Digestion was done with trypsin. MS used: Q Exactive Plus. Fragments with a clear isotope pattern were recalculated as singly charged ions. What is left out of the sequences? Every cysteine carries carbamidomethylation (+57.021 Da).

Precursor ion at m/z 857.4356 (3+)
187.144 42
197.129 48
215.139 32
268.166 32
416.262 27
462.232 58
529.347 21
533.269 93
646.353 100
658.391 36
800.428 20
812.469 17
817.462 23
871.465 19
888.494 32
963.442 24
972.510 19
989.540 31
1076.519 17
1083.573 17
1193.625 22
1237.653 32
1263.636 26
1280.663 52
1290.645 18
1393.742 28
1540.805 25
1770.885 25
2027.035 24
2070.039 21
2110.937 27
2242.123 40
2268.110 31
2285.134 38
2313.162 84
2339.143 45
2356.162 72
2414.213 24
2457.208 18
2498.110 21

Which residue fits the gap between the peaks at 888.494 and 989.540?
Difference 101.046, in line with threonine (T) (residue mass 101.048).

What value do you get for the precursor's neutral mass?
Result 2569.285 Da; calc: (m/z − 1.00728) × 3.

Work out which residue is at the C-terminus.
Residue: arginine (R).

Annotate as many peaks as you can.
- y4, 462.232
- y5 +A, 533.269
- y6 +L, 646.353
- y7 +K(carb), 817.462
- y8 +A, 888.494
- y9 +T, 989.540
- y11 +GF, 1193.625
- y12 +S, 1280.663
- y13 +L, 1393.742
- y14 +F, 1540.805
- y18, 2070.039
- y20 +SQ, 2285.134
- y21 +A, 2356.162
- y22 +T, 2457.208
- b2 +LT, 215.139
- b11, 1290.645
- y7-NH3, 800.428
- y8-NH3, 871.465
- y9-NH3, 972.510
- y12-NH3, 1263.636
- y20-NH3, 2268.110
- y21-NH3, 2339.143
- b2-H2O, 197.129
- b3-H2O, 268.166
- a2, 187.144

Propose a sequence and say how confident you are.
LTASQTQYHFLSGFTAK(carb)LAGTER - 0.90

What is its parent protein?
Phosphoenolpyruvate carboxykinase (ATP) (pckA, A0A411IME6), residues 373 to 395.

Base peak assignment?
Assignment for m/z 646.353: y6, i.e. the last 6 residues (LAGTER), charge 1+.

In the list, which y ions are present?
y4, y5, y6, y7, y8, y9, y11, y12, y13, y14, y18, y20, y21 and y22.

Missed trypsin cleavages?
Missed sites: 0.